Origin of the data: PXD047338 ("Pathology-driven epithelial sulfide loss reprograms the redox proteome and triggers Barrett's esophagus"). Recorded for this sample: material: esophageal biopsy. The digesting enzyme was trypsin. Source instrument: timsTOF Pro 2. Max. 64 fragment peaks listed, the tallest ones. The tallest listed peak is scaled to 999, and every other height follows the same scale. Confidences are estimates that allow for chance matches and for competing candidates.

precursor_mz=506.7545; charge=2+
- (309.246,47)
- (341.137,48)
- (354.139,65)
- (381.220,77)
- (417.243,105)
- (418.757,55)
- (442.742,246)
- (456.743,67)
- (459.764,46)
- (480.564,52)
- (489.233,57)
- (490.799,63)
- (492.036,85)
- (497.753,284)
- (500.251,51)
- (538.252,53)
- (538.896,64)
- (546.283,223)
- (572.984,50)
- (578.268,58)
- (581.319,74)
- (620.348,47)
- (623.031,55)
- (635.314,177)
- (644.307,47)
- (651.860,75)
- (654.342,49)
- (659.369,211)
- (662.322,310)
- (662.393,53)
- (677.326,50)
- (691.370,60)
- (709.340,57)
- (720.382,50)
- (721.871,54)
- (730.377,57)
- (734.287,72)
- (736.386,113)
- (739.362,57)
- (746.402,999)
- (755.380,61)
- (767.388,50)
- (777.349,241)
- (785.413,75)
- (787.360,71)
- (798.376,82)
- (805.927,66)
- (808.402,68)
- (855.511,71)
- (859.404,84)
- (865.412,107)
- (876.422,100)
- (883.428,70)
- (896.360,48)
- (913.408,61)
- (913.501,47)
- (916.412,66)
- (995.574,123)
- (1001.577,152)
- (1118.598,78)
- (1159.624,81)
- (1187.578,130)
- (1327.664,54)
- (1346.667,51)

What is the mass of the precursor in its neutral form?
1011.494 Da, obtained as 2 × (m/z − 1.00728).

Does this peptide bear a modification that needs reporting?
None to report.

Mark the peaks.
y3 +LER = 417.243 | y4 +E = 546.283 | y5 +L = 659.369 | y6 +S = 746.402 | b3 +EHS = 354.139 | b6 +LEL = 709.340 | precursor-H2O 2+ = 497.753

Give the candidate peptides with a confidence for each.
EHSLELER [very high]

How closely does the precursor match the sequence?
Referenced to the computed m/z of 506.7565, the error is -4.0 ppm.